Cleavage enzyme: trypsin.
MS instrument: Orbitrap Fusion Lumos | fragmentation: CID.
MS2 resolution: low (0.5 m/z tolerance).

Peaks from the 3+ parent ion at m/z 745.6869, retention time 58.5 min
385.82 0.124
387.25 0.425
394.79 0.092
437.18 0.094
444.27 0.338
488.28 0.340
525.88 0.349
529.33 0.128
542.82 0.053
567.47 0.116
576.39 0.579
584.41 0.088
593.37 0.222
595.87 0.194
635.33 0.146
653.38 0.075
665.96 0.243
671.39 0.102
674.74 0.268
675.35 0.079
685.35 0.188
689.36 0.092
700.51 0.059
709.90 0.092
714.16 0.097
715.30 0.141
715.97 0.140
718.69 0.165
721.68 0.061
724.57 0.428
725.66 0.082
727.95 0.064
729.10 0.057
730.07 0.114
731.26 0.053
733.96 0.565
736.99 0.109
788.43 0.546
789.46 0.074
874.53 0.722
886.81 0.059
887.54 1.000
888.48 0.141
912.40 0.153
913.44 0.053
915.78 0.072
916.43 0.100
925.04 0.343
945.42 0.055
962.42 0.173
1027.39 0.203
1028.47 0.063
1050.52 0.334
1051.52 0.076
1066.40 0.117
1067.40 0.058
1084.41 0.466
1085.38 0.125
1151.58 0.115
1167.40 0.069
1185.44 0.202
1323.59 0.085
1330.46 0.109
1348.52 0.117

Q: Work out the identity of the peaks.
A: [(387.25, "y3"), (488.28, "y4"), (635.33, "y5"), (912.40, "y7"), (1027.39, "y8"), (1084.41, "y9"), (542.82, "y9++"), (1185.44, "y10"), (593.37, "y10++"), (1348.52, "y11"), (674.74, "y11++"), (724.57, "y12++"), (689.36, "b5"), (788.43, "b6"), (887.54, "b7"), (444.27, "b7++"), (1050.52, "b8"), (525.88, "b8++"), (1151.58, "b9"), (576.39, "b9++"), (1323.59, "b11"), (874.53, "b14++"), (925.04, "b15++"), (1066.40, "y9-H2O"), (1167.40, "y10-H2O"), (665.96, "y11-H2O++"), (715.30, "y12-H2O++"), (671.39, "b5-H2O"), (567.47, "b9-H2O++"), (595.87, "b10-H2O++"), (653.38, "b11-H2O++"), (584.41, "y10-H2O++ or b4-H2O"), (789.46, "b6 iso1"), (888.48, "b7 iso1"), (913.44, "y7 iso1"), (1028.47, "y8 iso1"), (1051.52, "b8 iso1"), (1085.38, "y9 iso1")]

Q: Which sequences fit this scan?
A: {"(tmt)-VGSESVVYTGDYNM(ox)TPDR": "high, 99%"}